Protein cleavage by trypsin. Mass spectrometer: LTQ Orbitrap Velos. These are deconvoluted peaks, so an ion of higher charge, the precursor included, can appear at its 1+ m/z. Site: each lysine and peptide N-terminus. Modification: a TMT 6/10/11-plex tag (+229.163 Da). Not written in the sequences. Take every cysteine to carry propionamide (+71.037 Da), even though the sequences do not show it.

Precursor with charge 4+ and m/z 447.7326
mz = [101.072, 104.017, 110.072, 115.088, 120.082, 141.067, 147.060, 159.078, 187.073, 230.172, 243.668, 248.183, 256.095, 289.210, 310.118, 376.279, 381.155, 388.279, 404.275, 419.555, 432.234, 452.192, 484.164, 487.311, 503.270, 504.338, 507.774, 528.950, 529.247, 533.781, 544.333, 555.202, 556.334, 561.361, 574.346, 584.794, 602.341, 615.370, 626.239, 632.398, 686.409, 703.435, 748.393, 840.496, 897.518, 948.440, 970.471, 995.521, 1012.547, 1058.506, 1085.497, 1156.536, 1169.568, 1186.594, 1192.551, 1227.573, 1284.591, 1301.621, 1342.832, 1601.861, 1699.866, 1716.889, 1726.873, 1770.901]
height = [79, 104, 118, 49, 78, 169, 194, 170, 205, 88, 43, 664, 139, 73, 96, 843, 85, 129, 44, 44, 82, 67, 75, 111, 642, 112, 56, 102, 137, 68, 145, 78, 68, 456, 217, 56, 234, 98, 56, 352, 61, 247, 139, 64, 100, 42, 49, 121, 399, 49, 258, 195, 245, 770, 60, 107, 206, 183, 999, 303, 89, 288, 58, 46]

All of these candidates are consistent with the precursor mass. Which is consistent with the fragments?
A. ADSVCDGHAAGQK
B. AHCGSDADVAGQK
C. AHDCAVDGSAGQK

A (ADSVCDGHAAGQK). Count of matched b and y ions: 16 for A, 7 for B and 7 for C.

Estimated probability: 99%
Labelled peaks:
376.279: y_1
504.338: y_2
561.361: y_3
632.398: y_4
703.435: y_5
840.496: y_6
897.518: y_7
1012.547: y_8
1186.594: y_9
503.270: b_3
602.341: b_4
948.440: b_7
1085.497: b_8
1156.536: b_9
1227.573: b_10
1284.591: b_11
487.311: y_2-NH3
544.333: y_3-NH3
615.370: y_4-NH3
686.409: y_5-NH3
995.521: y_8-NH3
1169.568: y_9-NH3
584.794: y_9-H2O²⁺
574.346: a_4
310.118: int DGH
381.155: int DGHA
484.164: int CDGH
101.072: imm. Q
110.072: imm. H
230.172: cleaved tag